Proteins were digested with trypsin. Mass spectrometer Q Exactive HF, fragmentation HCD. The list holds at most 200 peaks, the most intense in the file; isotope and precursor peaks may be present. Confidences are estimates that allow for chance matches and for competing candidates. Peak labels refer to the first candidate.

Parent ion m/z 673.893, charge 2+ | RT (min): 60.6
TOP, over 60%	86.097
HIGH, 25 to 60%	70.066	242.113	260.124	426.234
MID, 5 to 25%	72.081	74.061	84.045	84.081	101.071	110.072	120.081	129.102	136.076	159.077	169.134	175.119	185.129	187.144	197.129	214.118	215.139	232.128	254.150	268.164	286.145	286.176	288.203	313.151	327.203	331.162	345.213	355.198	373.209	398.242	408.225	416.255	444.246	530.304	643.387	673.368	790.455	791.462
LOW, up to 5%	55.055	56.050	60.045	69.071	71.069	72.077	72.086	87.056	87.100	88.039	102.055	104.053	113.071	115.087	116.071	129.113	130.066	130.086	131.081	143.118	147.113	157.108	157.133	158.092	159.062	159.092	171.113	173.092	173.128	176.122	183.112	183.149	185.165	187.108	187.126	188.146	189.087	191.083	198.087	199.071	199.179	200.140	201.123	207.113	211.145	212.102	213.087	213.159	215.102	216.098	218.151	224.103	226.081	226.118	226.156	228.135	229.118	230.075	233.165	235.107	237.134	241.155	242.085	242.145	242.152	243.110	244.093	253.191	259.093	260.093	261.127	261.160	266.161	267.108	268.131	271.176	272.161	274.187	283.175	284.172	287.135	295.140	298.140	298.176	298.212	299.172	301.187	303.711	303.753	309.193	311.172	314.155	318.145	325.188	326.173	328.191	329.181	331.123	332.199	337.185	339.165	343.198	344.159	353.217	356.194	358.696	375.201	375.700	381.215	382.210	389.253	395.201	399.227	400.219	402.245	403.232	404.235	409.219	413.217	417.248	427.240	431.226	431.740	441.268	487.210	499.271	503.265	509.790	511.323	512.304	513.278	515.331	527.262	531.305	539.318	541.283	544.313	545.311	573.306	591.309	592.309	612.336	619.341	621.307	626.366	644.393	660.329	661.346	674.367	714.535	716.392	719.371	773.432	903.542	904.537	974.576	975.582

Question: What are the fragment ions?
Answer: y1 175.119 | y2 288.203 | y4 530.304 | y5 643.387 | y6 790.455 | y7 903.542 | y8 974.576 | b2 159.077 | b3 260.124 | b4 373.209 | b5 444.246 | y1-H2O 157.108 | y1-NH3 158.092 | y2-NH3 271.176 | y4-NH3 513.278 | y5-NH3 626.366 | y6-NH3 773.432 | b3-H2O 242.113 | b4-H2O 355.198 | b5-H2O 426.234 | b6-H2O 539.318 | a1 74.061 | a2 131.081 | a3 232.128 | a4 345.213 | IA-CO internal 157.133 | IA internal 185.129 | TI-CO internal 187.144 | TI-H2O internal 197.129 | IN-CO internal 200.140 | TI internal 215.139 | IN internal 228.135 | IF-CO internal 233.165 | QI internal 242.152 | NQ internal 243.110 | GTI-H2O internal 254.150 | IF internal 261.160 | TIA-H2O internal 268.164 | GTI internal 272.161 | TIA internal 286.176 | IAI internal 298.212 | AIF internal 332.199 | GTIA internal 343.198 | INQ internal 356.194 | FIN internal 375.201 | FINQ internal 503.265 | Q-NH3 immonium 84.045 | L/I immonium 86.097 | N immonium 87.056 | Q immonium 101.071 | F immonium 120.081 | R immonium 129.113 | L/I immonium M+1 87.100 | y1 M+1 176.122 | TI-CO internal M+1 188.146 | b3 M+1 261.127 | b5-H2O M+1 427.240 | y4 M+1 531.305 | y5 M+1 644.393 | y6 M+1 791.462 | y7 M+1 904.537 | y8 M+1 975.582

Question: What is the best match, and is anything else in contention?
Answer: TGTIAIFINQIR [confident, 99%]

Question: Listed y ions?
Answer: y1, y2, y4, y5, y6, y7 and y8.